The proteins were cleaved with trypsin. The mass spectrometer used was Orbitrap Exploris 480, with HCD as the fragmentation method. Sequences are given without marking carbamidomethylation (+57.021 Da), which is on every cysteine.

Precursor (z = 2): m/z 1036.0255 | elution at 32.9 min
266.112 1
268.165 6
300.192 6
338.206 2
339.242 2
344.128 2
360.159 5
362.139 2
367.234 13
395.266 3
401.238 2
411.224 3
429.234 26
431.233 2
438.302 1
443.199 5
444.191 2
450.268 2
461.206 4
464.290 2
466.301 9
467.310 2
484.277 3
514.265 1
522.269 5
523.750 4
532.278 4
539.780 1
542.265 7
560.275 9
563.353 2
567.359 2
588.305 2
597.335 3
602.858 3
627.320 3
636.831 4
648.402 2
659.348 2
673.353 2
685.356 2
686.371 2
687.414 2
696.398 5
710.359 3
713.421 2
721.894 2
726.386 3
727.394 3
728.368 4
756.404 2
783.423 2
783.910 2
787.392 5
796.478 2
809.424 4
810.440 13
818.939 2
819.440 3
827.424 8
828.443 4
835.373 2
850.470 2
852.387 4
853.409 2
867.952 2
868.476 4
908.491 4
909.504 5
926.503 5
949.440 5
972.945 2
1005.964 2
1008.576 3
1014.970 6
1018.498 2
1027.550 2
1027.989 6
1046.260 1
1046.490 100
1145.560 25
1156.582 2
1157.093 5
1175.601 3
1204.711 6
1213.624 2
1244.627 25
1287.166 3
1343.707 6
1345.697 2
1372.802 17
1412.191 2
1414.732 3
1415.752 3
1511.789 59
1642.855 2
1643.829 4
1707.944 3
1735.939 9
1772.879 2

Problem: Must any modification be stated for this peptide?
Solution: Modifications to report: none.

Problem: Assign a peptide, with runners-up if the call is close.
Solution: TVVEMPAVVVPPGASDFEAR (secure, 99%)

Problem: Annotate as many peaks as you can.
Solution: internal PAV at 268.165, b(3) at 300.192, internal VEM at 360.159, internal PAVV at 367.234, internal VVVP at 395.266, a(4) at 401.238, b(4)-18 at 411.224, b(4) at 429.234, internal PAVVV at 466.301, y(4) at 522.269, y(10)^2 at 523.750, a(5) at 532.278, b(5)-18 at 542.265, b(5) at 560.275, internal PAVVVP at 563.353, b(7)-18 at 710.359, b(7) at 728.368, y(15)^2 at 756.404, b(8)-18 at 809.424, y(8) at 852.387, b(9)-18 at 908.491, b(9) at 926.503, y(9) at 949.440, y(10) at 1046.490, y(11) at 1145.560, y(12) at 1244.627, y(13) at 1343.707, y(14) at 1414.732, y(15) at 1511.789